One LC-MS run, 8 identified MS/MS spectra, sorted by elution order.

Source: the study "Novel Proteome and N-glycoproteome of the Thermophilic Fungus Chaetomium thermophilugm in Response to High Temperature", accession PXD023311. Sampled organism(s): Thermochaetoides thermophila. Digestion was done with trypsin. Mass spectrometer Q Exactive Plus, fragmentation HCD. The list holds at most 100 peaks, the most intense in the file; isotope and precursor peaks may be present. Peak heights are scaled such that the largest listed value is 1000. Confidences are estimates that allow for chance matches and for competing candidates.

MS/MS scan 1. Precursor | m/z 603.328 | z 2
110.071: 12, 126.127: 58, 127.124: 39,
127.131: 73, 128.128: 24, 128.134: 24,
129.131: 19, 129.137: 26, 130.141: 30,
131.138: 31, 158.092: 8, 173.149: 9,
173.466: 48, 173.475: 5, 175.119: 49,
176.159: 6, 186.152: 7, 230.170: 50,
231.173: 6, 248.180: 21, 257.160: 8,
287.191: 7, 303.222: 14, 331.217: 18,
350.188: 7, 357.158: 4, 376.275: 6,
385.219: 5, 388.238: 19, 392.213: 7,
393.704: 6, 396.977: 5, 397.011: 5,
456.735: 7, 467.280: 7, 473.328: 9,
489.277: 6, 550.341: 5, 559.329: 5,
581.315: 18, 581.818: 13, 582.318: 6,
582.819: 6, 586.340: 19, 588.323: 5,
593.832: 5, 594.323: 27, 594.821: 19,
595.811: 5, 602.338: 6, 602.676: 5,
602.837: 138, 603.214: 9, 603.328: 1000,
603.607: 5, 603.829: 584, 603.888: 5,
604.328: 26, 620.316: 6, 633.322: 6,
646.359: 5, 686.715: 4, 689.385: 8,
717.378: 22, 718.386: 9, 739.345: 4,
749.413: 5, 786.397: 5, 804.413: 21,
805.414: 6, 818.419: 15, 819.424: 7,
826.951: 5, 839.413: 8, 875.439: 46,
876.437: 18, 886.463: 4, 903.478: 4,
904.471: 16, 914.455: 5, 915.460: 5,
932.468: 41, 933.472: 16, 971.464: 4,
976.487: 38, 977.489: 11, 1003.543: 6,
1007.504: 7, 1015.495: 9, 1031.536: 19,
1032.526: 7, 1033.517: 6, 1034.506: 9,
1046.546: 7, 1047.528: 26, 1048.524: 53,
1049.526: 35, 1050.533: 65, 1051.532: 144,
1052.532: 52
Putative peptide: [TMT6plex]-TGPTMSQVR - 99%
Interpreted peaks: {"126.127": "tag reporter", "127.124": "tag reporter", "127.131": "tag reporter", "128.128": "tag reporter", "128.134": "tag reporter", "129.131": "tag reporter", "129.137": "tag reporter", "130.141": "tag reporter", "131.138": "tag reporter", "158.092": "y_1-NH3", "175.119": "y_1", "230.170": "intact tag", "231.173": "intact tag 13C", "257.160": "y_2-NH3", "303.222": "a_1", "331.217": "b_1", "385.219": "y_3-NH3", "388.238": "b_2", "467.280": "b_3-H2O", "489.277": "y_4", "586.340": "b_4", "594.323": "parent-H2O++", "594.821": "parent-H2O++ 13C", "603.328": "parent++", "603.829": "parent++ 13C", "604.328": "parent++ 13C2", "620.316": "y_5", "689.385": "a_5", "717.378": "b_5", "718.386": "b_5 13C", "786.397": "b_6-H2O", "804.413": "b_6", "805.414": "b_6 13C", "818.419": "y_7", "819.424": "y_7 13C", "875.439": "y_8", "876.437": "y_8 13C", "904.471": "a_7", "914.455": "b_7-H2O", "915.460": "b_7-H2O 13C", "932.468": "b_7", "933.472": "b_7 13C", "1003.543": "a_8", "1031.536": "b_8"}

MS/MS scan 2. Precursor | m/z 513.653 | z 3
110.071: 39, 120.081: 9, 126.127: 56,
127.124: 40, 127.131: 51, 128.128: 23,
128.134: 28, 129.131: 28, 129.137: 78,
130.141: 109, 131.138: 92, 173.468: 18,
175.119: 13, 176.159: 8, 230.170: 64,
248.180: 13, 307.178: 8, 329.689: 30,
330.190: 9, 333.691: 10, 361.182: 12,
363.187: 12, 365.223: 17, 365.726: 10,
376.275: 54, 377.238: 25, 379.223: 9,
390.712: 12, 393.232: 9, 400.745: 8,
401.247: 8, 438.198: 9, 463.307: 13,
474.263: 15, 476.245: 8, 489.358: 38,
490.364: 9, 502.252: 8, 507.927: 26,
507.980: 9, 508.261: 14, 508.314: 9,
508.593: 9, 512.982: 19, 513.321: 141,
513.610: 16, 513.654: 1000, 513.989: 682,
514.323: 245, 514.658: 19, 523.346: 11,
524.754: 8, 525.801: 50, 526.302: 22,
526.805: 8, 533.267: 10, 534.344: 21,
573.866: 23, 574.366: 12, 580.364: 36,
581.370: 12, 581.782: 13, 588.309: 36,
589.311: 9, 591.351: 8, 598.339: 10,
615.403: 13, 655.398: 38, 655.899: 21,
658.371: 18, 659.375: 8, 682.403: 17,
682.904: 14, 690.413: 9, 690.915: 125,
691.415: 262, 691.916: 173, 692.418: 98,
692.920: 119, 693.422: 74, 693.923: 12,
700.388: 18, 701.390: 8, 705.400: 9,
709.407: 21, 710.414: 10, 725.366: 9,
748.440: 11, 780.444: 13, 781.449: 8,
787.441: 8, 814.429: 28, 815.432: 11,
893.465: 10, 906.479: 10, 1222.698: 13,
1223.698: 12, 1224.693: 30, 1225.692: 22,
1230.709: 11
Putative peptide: [TMT6plex]-YANK[TMT6plex]DIK[TMT6plex] - 90%
Interpreted peaks: {"126.127": "tag reporter", "127.124": "tag reporter", "127.131": "tag reporter", "128.128": "tag reporter", "128.134": "tag reporter", "129.131": "tag reporter", "129.137": "tag reporter", "130.141": "tag reporter", "131.138": "tag reporter", "230.170": "intact tag", "376.275": "y_1", "393.232": "b_1", "489.358": "y_2", "490.364": "y_2 13C", "507.980": "parent-NH3+++", "508.314": "parent-NH3+++ 13C", "513.654": "parent+++", "513.989": "parent+++ 13C", "514.323": "parent+++ 13C2", "514.658": "parent+++ 13C3", "525.801": "b_5++", "526.302": "b_5++ 13C", "526.805": "b_5++ 13C2", "573.866": "y_6++", "574.366": "y_6++ 13C"}
Probably co-isolated: [TMT6plex]-FPPENHNLGER/3 at m/z 513.60, with y_1 175.119, y_3 361.182, y_4 474.263, y_5 588.309, b_4 700.388, y_6 725.366, b_5 814.429

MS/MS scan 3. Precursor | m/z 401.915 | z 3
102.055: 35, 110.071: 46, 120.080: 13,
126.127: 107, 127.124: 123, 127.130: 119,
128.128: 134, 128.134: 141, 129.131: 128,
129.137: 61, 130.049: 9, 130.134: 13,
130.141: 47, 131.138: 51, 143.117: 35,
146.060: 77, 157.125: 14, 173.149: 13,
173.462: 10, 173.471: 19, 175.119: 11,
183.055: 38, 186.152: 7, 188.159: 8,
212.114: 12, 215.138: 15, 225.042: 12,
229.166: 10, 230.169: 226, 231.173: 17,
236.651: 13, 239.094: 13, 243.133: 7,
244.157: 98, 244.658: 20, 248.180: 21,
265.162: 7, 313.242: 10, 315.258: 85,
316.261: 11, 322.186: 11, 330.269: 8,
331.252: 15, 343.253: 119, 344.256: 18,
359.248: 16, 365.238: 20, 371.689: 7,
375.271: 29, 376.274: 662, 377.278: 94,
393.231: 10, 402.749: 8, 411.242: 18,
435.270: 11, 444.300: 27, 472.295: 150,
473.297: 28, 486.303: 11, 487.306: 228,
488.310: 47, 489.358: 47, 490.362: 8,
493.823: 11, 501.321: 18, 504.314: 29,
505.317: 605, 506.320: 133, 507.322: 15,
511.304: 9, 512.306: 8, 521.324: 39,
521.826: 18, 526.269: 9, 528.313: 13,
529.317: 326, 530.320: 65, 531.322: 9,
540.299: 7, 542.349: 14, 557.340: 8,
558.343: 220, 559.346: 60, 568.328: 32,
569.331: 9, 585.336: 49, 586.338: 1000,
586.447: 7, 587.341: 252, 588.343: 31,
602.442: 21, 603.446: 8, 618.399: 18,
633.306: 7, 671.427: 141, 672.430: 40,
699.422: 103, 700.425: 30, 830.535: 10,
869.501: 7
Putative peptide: [TMT6plex]-IEGGLEK[TMT6plex] - 85%; [TMT6plex]-LEGGLEK[TMT6plex] - 10%
Mass alone cannot separate the I and L versions.
Interpreted peaks (top candidate): {"102.055": "Imm-E", "126.127": "tag reporter", "127.124": "tag reporter", "127.130": "tag reporter", "128.128": "tag reporter", "128.134": "tag reporter", "129.131": "tag reporter", "129.137": "tag reporter", "130.134": "tag reporter", "130.141": "tag reporter", "131.138": "tag reporter", "215.138": "int(LE-CO)", "230.169": "intact tag", "231.173": "intact tag 13C", "243.133": "int(LE)", "244.157": "y_2-H2O++", "244.658": "y_2-H2O++ 13C", "315.258": "a_1", "316.261": "a_1 13C", "343.253": "b_1", "344.256": "b_1 13C", "359.248": "y_1-NH3", "376.274": "y_1", "377.278": "y_1 13C", "444.300": "a_2", "472.295": "b_2", "473.297": "b_2 13C", "487.306": "y_2-H2O", "488.310": "y_2-H2O 13C", "501.321": "a_3", "505.317": "y_2", "506.320": "y_2 13C", "507.322": "y_2 13C2", "511.304": "b_3-H2O", "529.317": "b_3", "530.320": "b_3 13C", "531.322": "b_3 13C2", "558.343": "a_4", "559.346": "a_4 13C", "568.328": "b_4-H2O", "569.331": "b_4-H2O 13C", "586.338": "b_4", "587.341": "b_4 13C", "588.343": "b_4 13C2", "618.399": "y_3", "671.427": "a_5", "672.430": "a_5 13C", "699.422": "b_5", "700.425": "b_5 13C"}

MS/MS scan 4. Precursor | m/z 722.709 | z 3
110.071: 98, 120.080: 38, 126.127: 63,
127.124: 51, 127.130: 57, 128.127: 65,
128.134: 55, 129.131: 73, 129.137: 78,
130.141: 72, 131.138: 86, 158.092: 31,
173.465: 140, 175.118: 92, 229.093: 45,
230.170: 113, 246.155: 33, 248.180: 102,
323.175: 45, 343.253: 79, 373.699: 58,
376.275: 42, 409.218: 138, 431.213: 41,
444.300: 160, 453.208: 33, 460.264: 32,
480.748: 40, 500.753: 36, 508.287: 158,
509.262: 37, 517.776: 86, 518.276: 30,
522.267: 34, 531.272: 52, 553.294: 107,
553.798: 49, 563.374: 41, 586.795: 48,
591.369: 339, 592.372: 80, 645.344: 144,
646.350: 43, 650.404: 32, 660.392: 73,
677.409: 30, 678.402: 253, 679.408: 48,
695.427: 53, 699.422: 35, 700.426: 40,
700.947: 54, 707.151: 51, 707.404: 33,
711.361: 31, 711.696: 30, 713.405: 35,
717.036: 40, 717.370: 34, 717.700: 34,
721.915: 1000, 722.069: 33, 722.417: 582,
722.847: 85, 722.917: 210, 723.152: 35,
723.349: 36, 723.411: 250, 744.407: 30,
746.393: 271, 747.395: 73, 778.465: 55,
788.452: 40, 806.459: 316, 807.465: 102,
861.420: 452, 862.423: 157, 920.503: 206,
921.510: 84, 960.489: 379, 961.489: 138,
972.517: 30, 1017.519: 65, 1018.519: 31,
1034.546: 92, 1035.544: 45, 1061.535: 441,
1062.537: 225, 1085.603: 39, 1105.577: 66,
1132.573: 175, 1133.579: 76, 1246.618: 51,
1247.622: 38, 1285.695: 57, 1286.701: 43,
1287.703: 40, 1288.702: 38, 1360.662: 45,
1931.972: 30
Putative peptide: [TMT6plex]-LTFSQNNATVDTHVYAR - 99%
Interpreted peaks: {"110.071": "Imm-H", "120.080": "Imm-F", "126.127": "tag reporter", "127.124": "tag reporter", "127.130": "tag reporter", "128.127": "tag reporter", "128.134": "tag reporter", "129.131": "tag reporter", "129.137": "tag reporter", "130.141": "tag reporter", "131.138": "tag reporter", "158.092": "y_1-NH3", "175.118": "y_1", "229.093": "int(NN)", "230.170": "intact tag", "246.155": "y_2", "323.175": "y_5++", "343.253": "b_1", "373.699": "y_6++", "409.218": "y_3", "431.213": "y_7++", "444.300": "b_2", "453.208": "int(VDTH)", "480.748": "y_8++", "508.287": "y_4", "522.267": "y_9-H2O++", "531.272": "y_9++", "563.374": "a_3", "591.369": "b_3", "592.372": "b_3 13C", "645.344": "y_5", "646.350": "y_5 13C", "650.404": "a_4", "660.392": "b_4-H2O", "678.402": "b_4", "679.408": "b_4 13C", "717.036": "parent-NH3+++", "717.370": "parent-NH3+++ 13C", "717.700": "parent-NH3+++ 13C2", "746.393": "y_6", "747.395": "y_6 13C", "778.465": "a_5", "788.452": "b_5-H2O", "806.459": "b_5", "807.465": "b_5 13C", "861.420": "y_7", "862.423": "y_7 13C", "920.503": "b_6", "921.510": "b_6 13C", "960.489": "y_8", "961.489": "y_8 13C", "1017.519": "b_7-NH3", "1018.519": "b_7-NH3 13C", "1034.546": "b_7", "1035.544": "b_7 13C", "1061.535": "y_9", "1062.537": "y_9 13C", "1105.577": "b_8", "1132.573": "y_10", "1133.579": "y_10 13C", "1246.618": "y_11", "1247.622": "y_11 13C", "1360.662": "y_12"}

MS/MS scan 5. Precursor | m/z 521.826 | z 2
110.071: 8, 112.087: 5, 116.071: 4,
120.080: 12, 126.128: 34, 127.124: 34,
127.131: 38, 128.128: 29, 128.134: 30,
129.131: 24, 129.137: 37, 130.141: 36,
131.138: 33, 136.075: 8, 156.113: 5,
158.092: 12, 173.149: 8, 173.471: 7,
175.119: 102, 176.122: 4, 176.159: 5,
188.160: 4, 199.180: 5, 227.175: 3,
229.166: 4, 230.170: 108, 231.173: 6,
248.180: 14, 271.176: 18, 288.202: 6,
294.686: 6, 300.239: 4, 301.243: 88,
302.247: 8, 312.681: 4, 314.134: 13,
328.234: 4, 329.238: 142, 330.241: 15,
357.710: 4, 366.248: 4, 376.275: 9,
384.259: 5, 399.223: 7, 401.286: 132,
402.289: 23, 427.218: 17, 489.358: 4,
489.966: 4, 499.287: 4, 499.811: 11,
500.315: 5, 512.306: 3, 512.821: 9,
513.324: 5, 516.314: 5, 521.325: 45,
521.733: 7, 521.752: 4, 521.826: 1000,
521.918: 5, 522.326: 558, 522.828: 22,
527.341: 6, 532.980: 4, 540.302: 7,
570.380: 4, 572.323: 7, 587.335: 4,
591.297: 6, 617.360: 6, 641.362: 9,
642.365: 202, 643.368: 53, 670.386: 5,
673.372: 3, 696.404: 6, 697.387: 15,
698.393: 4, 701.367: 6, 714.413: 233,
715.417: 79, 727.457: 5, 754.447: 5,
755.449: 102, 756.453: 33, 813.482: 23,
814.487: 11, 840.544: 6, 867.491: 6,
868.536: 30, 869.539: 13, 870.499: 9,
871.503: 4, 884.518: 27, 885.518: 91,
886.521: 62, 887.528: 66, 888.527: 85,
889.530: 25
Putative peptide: [TMT6plex]-VPTDLIR - 99%
Interpreted peaks: {"112.087": "Imm-R-NH3", "126.128": "tag reporter", "127.124": "tag reporter", "127.131": "tag reporter", "128.128": "tag reporter", "128.134": "tag reporter", "129.131": "tag reporter", "129.137": "tag reporter", "130.141": "tag reporter", "131.138": "tag reporter", "158.092": "y_1-NH3", "175.119": "y_1", "176.122": "y_1 13C", "199.180": "int(LI-CO)", "227.175": "int(LI)", "230.170": "intact tag", "231.173": "intact tag 13C", "271.176": "y_2-NH3", "288.202": "y_2", "301.243": "a_1", "302.247": "a_1 13C", "314.134": "int(PTD)", "329.238": "b_1", "330.241": "b_1 13C", "357.710": "y_6++", "384.259": "y_3-NH3", "401.286": "y_3", "402.289": "y_3 13C", "427.218": "int(PTDL)", "499.287": "y_4-NH3", "512.821": "parent-H2O++", "513.324": "parent-H2O++ 13C", "516.314": "y_4", "521.826": "parent++", "522.326": "parent++ 13C", "522.828": "parent++ 13C2", "527.341": "b_3", "540.302": "int(PTDLI)", "617.360": "y_5", "642.365": "b_4", "643.368": "b_4 13C", "696.404": "y_6-H2O", "697.387": "y_6-NH3", "698.393": "y_6-NH3 13C", "714.413": "y_6", "715.417": "y_6 13C", "727.457": "a_5", "755.449": "b_5", "756.453": "b_5 13C", "868.536": "b_6", "869.539": "b_6 13C"}

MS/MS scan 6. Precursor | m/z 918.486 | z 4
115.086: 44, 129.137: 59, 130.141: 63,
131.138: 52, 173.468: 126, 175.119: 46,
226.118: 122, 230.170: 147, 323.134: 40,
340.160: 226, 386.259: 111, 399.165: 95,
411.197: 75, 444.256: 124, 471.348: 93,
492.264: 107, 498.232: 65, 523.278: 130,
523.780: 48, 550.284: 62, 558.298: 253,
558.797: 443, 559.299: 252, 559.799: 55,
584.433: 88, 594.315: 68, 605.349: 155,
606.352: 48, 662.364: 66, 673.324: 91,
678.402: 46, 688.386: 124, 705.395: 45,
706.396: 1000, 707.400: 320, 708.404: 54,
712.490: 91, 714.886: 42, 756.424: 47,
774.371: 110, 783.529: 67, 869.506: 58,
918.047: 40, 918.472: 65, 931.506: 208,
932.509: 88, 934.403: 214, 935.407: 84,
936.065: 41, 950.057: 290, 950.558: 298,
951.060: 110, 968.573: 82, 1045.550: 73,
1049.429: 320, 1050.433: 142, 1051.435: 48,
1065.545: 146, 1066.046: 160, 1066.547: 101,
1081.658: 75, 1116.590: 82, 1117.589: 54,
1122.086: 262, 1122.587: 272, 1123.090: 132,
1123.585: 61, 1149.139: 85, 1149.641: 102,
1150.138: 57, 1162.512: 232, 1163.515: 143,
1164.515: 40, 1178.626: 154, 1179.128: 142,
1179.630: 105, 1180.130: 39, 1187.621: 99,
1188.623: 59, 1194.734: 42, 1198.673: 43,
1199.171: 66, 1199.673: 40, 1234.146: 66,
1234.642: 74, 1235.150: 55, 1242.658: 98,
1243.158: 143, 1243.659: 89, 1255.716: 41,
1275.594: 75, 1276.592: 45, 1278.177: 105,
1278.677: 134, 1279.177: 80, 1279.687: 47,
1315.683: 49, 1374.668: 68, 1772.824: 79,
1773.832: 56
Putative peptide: [TMT6plex]-FDLTPQNAAQIIK[TMT6plex]PWDVILDC[Carbamidomethyl]TDNPATR - 99%
Interpreted peaks: {"129.137": "tag reporter", "130.141": "tag reporter", "131.138": "tag reporter", "175.119": "y_1", "226.118": "int(PQ)", "230.170": "intact tag", "340.160": "int(PQN)", "399.165": "int(PWD)", "411.197": "int(PQNA)", "444.256": "y_4", "471.348": "int(IK[TMT6plex])", "492.264": "b_2", "498.232": "int(PWDV)", "558.298": "y_5", "584.433": "int(IIK[TMT6plex])", "605.349": "b_3", "606.352": "b_3 13C", "673.324": "y_6", "678.402": "a_4", "688.386": "b_4-H2O", "706.396": "b_4", "707.400": "b_4 13C", "708.404": "b_4 13C2", "712.490": "int(QIIK[TMT6plex])", "756.424": "int(K[TMT6plex]PWD)", "774.371": "y_7", "931.506": "b_6", "932.509": "b_6 13C", "934.403": "y_8", "935.407": "y_8 13C", "950.057": "b_13++", "950.558": "b_13++ 13C", "951.060": "b_13++ 13C2", "1045.550": "b_7", "1049.429": "y_9", "1050.433": "y_9 13C", "1051.435": "y_9 13C2", "1065.545": "y_16++", "1066.046": "y_16++ 13C", "1066.547": "y_16++ 13C2", "1116.590": "b_8", "1117.589": "b_8 13C", "1122.086": "y_17++", "1122.587": "y_17++ 13C", "1123.090": "y_17++ 13C2", "1123.585": "y_17++ 13C3", "1149.139": "b_16++", "1149.641": "b_16++ 13C", "1150.138": "b_16++ 13C2", "1162.512": "y_10", "1163.515": "y_10 13C", "1164.515": "y_10 13C2", "1178.626": "y_18++", "1179.128": "y_18++ 13C", "1179.630": "y_18++ 13C2", "1180.130": "y_18++ 13C3", "1187.621": "b_9", "1188.623": "b_9 13C", "1198.673": "b_17++", "1199.171": "b_17++ 13C", "1199.673": "b_17++ 13C2", "1234.146": "y_19-NH3++", "1234.642": "y_19-NH3++ 13C", "1235.150": "y_19-NH3++ 13C2", "1242.658": "y_19++", "1243.158": "y_19++ 13C", "1243.659": "y_19++ 13C2", "1275.594": "y_11", "1276.592": "y_11 13C", "1278.177": "y_20++", "1278.677": "y_20++ 13C", "1279.177": "y_20++ 13C2", "1279.687": "y_20++ 13C3", "1315.683": "b_10", "1374.668": "y_12", "1772.824": "y_15", "1773.832": "y_15 13C"}

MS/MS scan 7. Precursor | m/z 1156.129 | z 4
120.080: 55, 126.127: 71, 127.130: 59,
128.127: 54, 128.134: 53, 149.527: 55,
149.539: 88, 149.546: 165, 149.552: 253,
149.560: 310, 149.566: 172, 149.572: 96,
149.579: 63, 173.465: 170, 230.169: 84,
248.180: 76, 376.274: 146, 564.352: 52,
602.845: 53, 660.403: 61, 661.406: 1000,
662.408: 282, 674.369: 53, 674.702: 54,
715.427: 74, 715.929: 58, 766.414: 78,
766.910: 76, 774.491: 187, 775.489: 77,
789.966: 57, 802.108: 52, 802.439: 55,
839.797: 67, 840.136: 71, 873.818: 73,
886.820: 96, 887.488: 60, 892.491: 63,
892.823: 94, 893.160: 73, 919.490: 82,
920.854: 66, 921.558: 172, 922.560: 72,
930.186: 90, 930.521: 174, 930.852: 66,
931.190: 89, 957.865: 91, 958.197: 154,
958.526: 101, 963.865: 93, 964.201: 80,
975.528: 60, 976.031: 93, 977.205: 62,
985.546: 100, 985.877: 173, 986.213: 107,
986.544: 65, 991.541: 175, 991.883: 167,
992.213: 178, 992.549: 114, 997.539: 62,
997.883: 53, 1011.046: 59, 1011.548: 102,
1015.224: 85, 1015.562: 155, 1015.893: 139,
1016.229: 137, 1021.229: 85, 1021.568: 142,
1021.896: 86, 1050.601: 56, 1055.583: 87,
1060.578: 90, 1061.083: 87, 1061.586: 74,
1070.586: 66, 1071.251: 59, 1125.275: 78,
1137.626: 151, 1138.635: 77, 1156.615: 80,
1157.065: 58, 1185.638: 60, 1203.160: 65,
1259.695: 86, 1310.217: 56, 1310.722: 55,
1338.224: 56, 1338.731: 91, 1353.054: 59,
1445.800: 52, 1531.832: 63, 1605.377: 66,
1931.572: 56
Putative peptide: [TMT6plex]-ERPPQFAPPPNAPAHIAVLGGGLTGLTTAFYLSEFLPSTK[TMT6plex] - 99%
Interpreted peaks: {"120.080": "Imm-F", "126.127": "tag reporter", "127.130": "tag reporter", "128.127": "tag reporter", "128.134": "tag reporter", "230.169": "intact tag", "376.274": "y_1", "564.352": "y_3", "661.406": "y_4", "662.408": "y_4 13C", "674.369": "b_17+++", "674.702": "b_17+++ 13C", "766.414": "b_12++", "766.910": "b_12++ 13C", "774.491": "y_5", "775.489": "y_5 13C", "802.108": "b_22+++", "802.439": "b_22+++ 13C", "839.797": "b_23+++", "840.136": "b_23+++ 13C", "892.491": "b_25+++", "892.823": "b_25+++ 13C", "893.160": "b_25+++ 13C2", "921.558": "y_6", "922.560": "y_6 13C", "930.186": "b_26+++", "930.521": "b_26+++ 13C", "930.852": "b_26+++ 13C2", "931.190": "b_26+++ 13C3", "963.865": "b_27+++", "964.201": "b_27+++ 13C", "975.528": "b_16++", "976.031": "b_16++ 13C", "997.539": "b_28+++", "1011.046": "b_17++", "1011.548": "b_17++ 13C", "1021.229": "b_29+++", "1021.568": "b_29+++ 13C", "1021.896": "b_29+++ 13C2", "1050.601": "y_7", "1055.583": "b_7", "1060.578": "b_18++", "1061.083": "b_18++ 13C", "1061.586": "b_18++ 13C2", "1137.626": "y_8", "1138.635": "y_8 13C", "1338.224": "b_25++", "1338.731": "b_25++ 13C", "1531.832": "b_12"}

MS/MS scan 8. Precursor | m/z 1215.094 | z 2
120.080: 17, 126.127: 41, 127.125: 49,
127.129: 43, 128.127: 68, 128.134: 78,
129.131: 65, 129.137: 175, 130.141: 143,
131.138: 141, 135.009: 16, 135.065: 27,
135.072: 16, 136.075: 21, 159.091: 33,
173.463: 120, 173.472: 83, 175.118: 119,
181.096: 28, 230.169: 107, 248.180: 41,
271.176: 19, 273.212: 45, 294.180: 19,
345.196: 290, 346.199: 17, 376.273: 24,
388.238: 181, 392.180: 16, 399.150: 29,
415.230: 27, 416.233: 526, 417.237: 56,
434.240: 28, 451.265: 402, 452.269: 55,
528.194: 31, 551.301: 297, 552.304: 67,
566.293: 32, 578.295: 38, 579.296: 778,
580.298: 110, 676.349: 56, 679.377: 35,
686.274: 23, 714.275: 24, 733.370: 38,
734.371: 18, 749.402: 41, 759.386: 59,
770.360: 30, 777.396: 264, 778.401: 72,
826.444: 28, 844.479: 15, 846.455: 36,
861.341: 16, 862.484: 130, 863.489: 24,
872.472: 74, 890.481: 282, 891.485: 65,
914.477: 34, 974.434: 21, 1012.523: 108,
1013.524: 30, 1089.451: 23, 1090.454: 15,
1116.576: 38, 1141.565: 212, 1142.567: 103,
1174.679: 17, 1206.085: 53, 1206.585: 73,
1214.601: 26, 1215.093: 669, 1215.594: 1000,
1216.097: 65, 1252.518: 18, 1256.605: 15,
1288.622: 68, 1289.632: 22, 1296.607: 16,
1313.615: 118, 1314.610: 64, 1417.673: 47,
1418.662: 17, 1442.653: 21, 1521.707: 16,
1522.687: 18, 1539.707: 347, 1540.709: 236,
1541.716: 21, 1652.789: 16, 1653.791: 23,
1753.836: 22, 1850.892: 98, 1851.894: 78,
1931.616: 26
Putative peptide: [TMT6plex]-DAYPTLPEGDEWFLDYLR - 99%
Interpreted peaks: {"120.080": "Imm-F", "126.127": "tag reporter", "127.125": "tag reporter", "127.129": "tag reporter", "128.127": "tag reporter", "128.134": "tag reporter", "129.131": "tag reporter", "129.137": "tag reporter", "130.141": "tag reporter", "131.138": "tag reporter", "136.075": "Imm-Y", "159.091": "Imm-W", "175.118": "y_1", "230.169": "intact tag", "271.176": "y_2-NH3", "345.196": "b_1", "346.199": "b_1 13C", "388.238": "a_2", "392.180": "int(LDY)", "399.150": "int(PEGD)", "416.233": "b_2", "417.237": "b_2 13C", "434.240": "y_3-NH3", "451.265": "y_3", "452.269": "y_3 13C", "528.194": "int(PEGDE)", "551.301": "a_3", "552.304": "a_3 13C", "566.293": "y_4", "579.296": "b_3", "580.298": "b_3 13C", "676.349": "b_4", "679.377": "y_5", "714.275": "int(PEGDEW)", "749.402": "a_5", "759.386": "b_5-H2O", "770.360": "y_12++", "777.396": "b_5", "778.401": "b_5 13C", "826.444": "y_6", "862.484": "a_6", "863.489": "a_6 13C", "872.472": "b_6-H2O", "890.481": "b_6", "891.485": "b_6 13C", "1012.523": "y_7", "1013.524": "y_7 13C", "1116.576": "b_8", "1141.565": "y_8", "1142.567": "y_8 13C", "1206.085": "parent-H2O++", "1206.585": "parent-H2O++ 13C", "1215.093": "parent++", "1215.594": "parent++ 13C", "1216.097": "parent++ 13C2", "1288.622": "b_10", "1289.632": "b_10 13C", "1313.615": "y_10", "1314.610": "y_10 13C", "1417.673": "b_11", "1442.653": "y_11", "1521.707": "y_12-H2O", "1522.687": "y_12-NH3", "1539.707": "y_12", "1540.709": "y_12 13C", "1541.716": "y_12 13C2", "1652.789": "y_13", "1653.791": "y_13 13C", "1753.836": "y_14", "1850.892": "y_15", "1851.894": "y_15 13C"}